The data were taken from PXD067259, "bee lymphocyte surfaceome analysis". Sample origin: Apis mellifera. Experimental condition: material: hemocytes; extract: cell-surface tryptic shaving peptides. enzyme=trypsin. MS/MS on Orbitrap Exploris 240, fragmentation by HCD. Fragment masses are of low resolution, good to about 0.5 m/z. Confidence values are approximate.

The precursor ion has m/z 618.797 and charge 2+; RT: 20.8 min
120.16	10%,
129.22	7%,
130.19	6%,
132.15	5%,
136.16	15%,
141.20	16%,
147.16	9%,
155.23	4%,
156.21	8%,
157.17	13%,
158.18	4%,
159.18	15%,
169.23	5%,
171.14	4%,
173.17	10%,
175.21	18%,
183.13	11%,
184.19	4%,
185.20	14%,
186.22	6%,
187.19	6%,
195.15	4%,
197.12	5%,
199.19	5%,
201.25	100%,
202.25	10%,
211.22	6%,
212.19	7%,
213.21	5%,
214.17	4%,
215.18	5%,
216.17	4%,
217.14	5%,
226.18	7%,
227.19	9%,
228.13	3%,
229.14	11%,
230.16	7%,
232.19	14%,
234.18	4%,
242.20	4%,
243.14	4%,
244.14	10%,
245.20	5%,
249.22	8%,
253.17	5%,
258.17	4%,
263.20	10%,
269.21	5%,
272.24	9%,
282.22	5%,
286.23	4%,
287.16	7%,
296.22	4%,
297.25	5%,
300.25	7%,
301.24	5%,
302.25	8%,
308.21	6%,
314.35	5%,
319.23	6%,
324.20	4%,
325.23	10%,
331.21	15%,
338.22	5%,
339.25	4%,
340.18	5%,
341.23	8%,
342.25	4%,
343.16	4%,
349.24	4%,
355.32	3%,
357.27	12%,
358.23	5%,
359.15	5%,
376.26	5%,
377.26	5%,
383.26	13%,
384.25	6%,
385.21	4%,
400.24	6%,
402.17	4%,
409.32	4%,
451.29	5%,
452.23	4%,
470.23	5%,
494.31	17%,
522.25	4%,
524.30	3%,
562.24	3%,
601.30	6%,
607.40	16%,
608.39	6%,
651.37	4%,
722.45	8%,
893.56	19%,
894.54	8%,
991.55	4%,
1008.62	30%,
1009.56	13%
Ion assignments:
175.21	y1 +R
232.19	y2 +G
331.21	y3 +V
494.31	y4 +Y
607.40	y5 +L
722.45	y6 +D
893.56	y8 +GN
1008.62	y9 +D
229.14	b2 +DI
157.17	y1-18
215.18	y2-17
211.22	b2-18
383.26	b4-18
201.25	a2
136.16	imm Y
608.39	y5+i
894.54	y8+i
1009.56	y9+i
Suggested sequence: DIDGNDLYVGR (confidence 0.99)
Modified residues: none | Molecular formula: C52H81N15O20 | Theoretical neutral mass: 1235.5782 Da | Matched intensity: 40% | Bonds covered: 8 of 10 | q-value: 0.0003 | Species: Apis mellifera | Order not shown by the fragments: D1-I2, G4-N5